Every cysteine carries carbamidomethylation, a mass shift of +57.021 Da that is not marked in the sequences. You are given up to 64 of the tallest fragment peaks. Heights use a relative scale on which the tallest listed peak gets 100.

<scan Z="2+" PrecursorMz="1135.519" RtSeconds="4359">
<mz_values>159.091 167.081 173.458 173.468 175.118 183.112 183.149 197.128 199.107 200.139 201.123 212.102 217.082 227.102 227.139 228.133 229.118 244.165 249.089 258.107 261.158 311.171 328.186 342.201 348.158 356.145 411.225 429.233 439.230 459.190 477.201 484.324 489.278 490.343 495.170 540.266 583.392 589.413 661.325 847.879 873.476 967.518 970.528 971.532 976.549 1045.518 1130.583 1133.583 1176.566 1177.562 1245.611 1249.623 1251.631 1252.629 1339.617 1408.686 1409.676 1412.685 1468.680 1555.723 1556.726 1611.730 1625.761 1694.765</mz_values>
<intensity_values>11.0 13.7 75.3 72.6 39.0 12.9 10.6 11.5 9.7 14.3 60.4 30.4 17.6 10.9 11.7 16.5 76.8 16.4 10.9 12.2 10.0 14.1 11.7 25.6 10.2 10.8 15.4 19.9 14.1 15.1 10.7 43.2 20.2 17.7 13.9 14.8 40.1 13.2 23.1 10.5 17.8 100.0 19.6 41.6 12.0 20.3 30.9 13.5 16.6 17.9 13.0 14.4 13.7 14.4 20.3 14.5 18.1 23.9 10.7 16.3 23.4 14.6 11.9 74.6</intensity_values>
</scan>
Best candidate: VEVTM[Oxidation]PEEYMGDVIGDINSR
Confidence: about even
Other possibilities: VEVTM[Oxidation]PEEYMGDVIGDLNSR (about even)
Precursor neutral mass: 2269.023 Da
Labelled peaks for the leading candidate:
- 175.118: y_1
- 201.123: a_2
- 229.118: b_2
- 328.186: b_3
- 348.158: int. VTM[Oxidation]
- 356.145: int. PEE
- 411.225: b_4-H2O
- 429.233: b_4
- 477.201: int. EVTM[Oxidation]
- 489.278: y_4
- 661.325: y_6
- 847.879: y_15^2
- 873.476: y_8
- 1045.518: y_10
- 1176.566: y_11
- 1177.562: y_11 M+1
- 1339.617: y_12
- 1468.680: y_13
- 1694.765: y_15

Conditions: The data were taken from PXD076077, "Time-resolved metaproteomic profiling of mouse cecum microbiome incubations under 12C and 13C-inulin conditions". Proteins were cut into peptides with trypsin. Run on Orbitrap Fusion, fragmented with HCD.